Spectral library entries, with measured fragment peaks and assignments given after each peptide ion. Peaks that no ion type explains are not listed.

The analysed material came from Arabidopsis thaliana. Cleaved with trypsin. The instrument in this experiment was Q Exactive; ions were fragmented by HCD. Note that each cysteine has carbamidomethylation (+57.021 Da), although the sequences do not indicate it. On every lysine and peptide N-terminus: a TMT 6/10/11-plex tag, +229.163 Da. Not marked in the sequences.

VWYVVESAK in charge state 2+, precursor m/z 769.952
136.075 16 Imm-Y
159.091 6 Imm-W
230.169 100 whole tag
301.242 31 a1
329.237 47 b1
376.274 31 y1
447.309 8 y2
487.317 6 a2
515.319 24 b2
534.344 22 y3
650.379 6 a3
663.385 21 y4
678.378 29 b3
762.452 20 y5
777.449 15 b4
861.512 13 y6
876.512 11 b5
1005.551 6 b6
1006.560 6 y7-18
1024.592 11 y7
1025.581 6 y7+i
1210.665 14 y8
P(correct): 0.99

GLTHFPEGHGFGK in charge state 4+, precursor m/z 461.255
110.071 100 Imm-H
120.080 40 Imm-F
167.092 7 int GH-28
195.087 7 int GH
199.107 3 int PE-28
227.101 3 int PE
230.169 19 whole tag
284.122 6 int PEG
287.190 4 b1
319.693 12 b4^2
372.280 4 a2
376.274 9 y1
387.724 6 y5^2
393.225 3 b5^2
400.275 12 b2
416.240 3 y6^2
433.295 23 y2
473.329 5 a3
483.312 8 b3-18
501.321 33 b3
506.274 3 b7^2
520.279 3 y8-18^2
529.282 6 y8^2
534.786 3 b8^2
580.364 10 y3
637.384 28 y4
785.450 4 b5
P(correct): 0.99

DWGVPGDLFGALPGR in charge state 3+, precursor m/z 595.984
112.087 4 Imm-R-17
120.080 75 Imm-F
155.081 15 int PG
175.118 21 y1
205.096 10 int FG
215.114 5 y2-17
230.169 12 whole tag
270.107 95 int PGD
276.131 8 int FGA
312.165 44 y3-17
329.191 39 y3
345.196 22 b1
383.191 11 int PGDL
442.276 15 y4
503.280 7 a2
513.314 16 y5
531.273 16 b2
560.302 6 a3
570.334 93 y6
588.295 97 b3
659.369 52 a4
687.364 100 b4
717.400 54 y7
830.488 9 y8
956.464 50 b7
1002.535 8 y10
1069.547 9 b8
1099.588 4 y11
P(correct): 0.99

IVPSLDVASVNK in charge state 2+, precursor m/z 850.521
230.169 100 whole tag
315.258 22 a1
343.252 51 b1
376.274 24 y1
413.205 10 int PSLD
414.327 6 a2
442.320 40 b2
490.319 14 y2
589.392 5 y3
676.417 13 y4
747.453 11 y5
846.525 11 y6
1258.717 28 y10
1357.780 5 y11
P(correct): 0.99